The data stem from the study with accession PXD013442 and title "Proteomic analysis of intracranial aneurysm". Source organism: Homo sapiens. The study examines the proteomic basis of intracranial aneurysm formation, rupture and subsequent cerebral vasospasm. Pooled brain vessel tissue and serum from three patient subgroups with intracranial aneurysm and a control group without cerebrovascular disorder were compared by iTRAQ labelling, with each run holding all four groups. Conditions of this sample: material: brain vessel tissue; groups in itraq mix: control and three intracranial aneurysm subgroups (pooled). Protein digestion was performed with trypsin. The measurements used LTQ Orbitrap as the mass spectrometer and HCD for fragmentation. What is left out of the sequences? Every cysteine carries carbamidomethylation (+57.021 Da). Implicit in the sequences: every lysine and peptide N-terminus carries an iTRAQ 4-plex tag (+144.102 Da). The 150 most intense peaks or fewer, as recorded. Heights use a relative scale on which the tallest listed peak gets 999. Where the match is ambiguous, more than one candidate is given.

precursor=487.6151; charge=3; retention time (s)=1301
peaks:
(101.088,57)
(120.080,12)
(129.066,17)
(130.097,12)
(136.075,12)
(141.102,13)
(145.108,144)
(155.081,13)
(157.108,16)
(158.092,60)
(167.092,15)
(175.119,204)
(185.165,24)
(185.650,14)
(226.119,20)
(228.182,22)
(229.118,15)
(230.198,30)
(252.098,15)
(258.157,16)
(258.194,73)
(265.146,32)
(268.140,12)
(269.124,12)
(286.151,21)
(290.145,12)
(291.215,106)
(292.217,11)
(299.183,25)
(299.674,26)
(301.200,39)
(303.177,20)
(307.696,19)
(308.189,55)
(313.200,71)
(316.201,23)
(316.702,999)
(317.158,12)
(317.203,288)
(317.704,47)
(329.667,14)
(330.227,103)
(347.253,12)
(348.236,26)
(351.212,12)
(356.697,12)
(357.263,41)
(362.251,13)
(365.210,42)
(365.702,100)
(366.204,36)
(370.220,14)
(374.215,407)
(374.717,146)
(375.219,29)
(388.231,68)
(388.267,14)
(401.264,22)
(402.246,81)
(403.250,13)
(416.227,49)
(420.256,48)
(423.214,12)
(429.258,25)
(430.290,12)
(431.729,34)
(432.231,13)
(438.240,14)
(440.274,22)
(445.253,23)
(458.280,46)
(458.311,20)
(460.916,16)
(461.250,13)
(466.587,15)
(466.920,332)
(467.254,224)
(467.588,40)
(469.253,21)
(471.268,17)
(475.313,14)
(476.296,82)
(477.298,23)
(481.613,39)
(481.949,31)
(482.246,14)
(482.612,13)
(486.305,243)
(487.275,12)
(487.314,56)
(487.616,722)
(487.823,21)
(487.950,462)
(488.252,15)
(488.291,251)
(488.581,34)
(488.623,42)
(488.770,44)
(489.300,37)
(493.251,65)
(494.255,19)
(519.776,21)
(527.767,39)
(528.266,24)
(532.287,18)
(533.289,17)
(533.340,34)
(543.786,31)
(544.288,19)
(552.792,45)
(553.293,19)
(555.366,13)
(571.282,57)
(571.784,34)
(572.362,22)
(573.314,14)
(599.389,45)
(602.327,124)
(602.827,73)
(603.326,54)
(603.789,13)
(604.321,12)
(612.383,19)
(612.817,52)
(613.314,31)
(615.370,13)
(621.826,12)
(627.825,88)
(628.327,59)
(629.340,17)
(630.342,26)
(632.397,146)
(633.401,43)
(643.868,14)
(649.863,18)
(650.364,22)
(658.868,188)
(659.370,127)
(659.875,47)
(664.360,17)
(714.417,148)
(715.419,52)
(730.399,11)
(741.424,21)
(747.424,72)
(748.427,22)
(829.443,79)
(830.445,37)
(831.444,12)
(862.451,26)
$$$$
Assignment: LVEIDN[+0.9840]GKQR (confidence 0.99)
Elemental formula: C57[13C]6H109N17[15N]2O20; Share of listed intensity explained: 58%; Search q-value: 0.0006
Assignments:
175.119 → y1
303.177 → y2
632.397 → y4
316.702 → y4 2+
747.424 → y5
374.215 → y5 2+
862.451 → y6
431.729 → y6 2+
552.792 → y8 2+
602.327 → y9 2+
258.194 → b1
357.263 → b2
599.389 → b4
714.417 → b5
829.443 → b6
643.868 → b9 2+
157.108 → y1-H2O
158.092 → y1-NH3
286.151 → y2-NH3
615.370 → y4-NH3
308.189 → y4-NH3 2+
730.399 → y5-NH3
365.702 → y5-NH3 2+
423.214 → y6-NH3 2+
543.786 → y8-H2O 2+
230.198 → a1
458.311 → a3
481.613 → prec-H2O 3+
487.616 → prec 3+
229.118 → VE internal
330.227 → GK internal
401.264 → KQ internal
445.253 → N[+0.9840]GK internal
573.314 → N[+0.9840]GKQ internal
145.108 → tag ion
317.203 → y4 2+ isotope
317.704 → y4 2+ 2nd isotope
366.204 → y5-NH3 2+ isotope
374.717 → y5 2+ isotope
375.219 → y5 2+ 2nd isotope
432.231 → y6 2+ isotope
481.949 → prec-H2O 3+ isotope
487.950 → prec 3+ isotope
544.288 → y8-H2O 2+ isotope
553.293 → y8 2+ isotope
602.827 → y9 2+ isotope
603.326 → y9 2+ 2nd isotope
633.401 → y4 isotope
715.419 → b5 isotope
748.427 → y5 isotope
830.445 → b6 isotope
831.444 → b6 2nd isotope